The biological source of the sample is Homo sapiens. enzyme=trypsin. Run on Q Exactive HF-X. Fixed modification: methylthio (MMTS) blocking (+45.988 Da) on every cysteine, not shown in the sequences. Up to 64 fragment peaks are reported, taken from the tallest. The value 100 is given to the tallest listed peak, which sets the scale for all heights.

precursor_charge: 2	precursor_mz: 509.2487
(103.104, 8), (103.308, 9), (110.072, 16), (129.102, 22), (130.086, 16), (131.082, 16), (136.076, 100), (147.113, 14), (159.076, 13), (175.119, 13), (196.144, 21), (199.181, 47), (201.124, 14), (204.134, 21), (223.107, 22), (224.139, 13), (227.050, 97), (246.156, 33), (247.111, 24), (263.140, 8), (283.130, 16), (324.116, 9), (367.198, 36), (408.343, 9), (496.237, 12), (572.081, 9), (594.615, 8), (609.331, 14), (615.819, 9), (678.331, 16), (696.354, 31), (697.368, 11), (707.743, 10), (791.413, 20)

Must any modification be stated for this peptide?
No, nothing to report.

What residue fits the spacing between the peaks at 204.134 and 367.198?
Between the peaks lies a gap of 163.064, matching tyrosine (Y), for which the residue mass is 163.063.

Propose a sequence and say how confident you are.
ASYSLEYGK, almost certain

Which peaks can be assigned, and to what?
129.102 y1-18, 130.086 y1-17, 131.082 a2, 136.076 imm Y, 147.113 y1, 159.076 b2, 204.134 y2, 367.198 y3, 496.237 y4, 609.331 y5, 696.354 y6